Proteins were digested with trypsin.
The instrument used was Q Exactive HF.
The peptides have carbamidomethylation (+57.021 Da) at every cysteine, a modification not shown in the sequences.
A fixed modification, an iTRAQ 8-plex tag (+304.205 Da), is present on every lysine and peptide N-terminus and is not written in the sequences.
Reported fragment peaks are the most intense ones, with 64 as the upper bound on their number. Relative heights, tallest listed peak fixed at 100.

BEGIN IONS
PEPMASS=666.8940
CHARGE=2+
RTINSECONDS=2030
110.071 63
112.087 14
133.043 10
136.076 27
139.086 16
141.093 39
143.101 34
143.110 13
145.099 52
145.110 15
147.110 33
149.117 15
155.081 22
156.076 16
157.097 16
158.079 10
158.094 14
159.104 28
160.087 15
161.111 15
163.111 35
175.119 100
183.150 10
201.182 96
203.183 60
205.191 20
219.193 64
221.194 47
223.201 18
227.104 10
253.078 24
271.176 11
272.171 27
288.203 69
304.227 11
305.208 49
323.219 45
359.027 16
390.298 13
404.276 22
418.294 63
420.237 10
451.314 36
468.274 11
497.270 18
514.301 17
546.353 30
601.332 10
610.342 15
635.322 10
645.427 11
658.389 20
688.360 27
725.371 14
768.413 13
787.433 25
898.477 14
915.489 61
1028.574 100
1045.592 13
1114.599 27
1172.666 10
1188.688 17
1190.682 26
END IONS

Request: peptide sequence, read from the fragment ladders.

Precursor m/z 666.8940, charge 2+, neutral mass 1331.773 Da.

The y ions, taken from the C-terminus, build up from water plus a proton (19.018):
y1 175.119: +156.101 = R
y2 288.203: +113.084 = L/I
y4 514.301: +226.098 = perhaps E + P (order unknown)
y5 601.332: +87.031 = S
y6 688.360: +87.028 = S
y7 787.433: +99.073 = V
y8 915.489: +128.056 = Q
From the last y ion up to MH+: 417.29 = L/I with the terminal +304.21

Series: b; read from: N-terminus; start: a proton (1.007):
b1 418.294: +417.287 = L/I with the terminal +304.21
b2 546.353: +128.059 = Q
b3 645.427: +99.074 = V
b? 1045.592: +400.165 = an unread stretch
Mass difference, last b ion to MH+ minus H2O: 269.18 = perhaps L/I + R (order unknown)

Result: LQVSS[gap 226.098]LR, incomplete where a mass is shown. Each L may be isoleucine.

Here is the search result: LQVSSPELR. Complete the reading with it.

PE weighs 226.095, for the gap of 226.098.
Whole peptide: calculated 1331.772 Da, measured 1331.773.

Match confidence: 99%
Peak assignments: imm R-NH3 at 112.087, y1-NH3 at 158.094, y1 at 175.119, y2-NH3 at 271.176, y2 at 288.203, a1 at 390.298, b1 at 418.294, y4-NH3 at 497.270, y4 at 514.301, b2 at 546.353, y5 at 601.332, b3 at 645.427, p-NH3^2+ at 658.389, y6 at 688.360, y7 at 787.433, y8-NH3 at 898.477, y8 at 915.489, b7-NH3 at 1028.574, b7 at 1045.592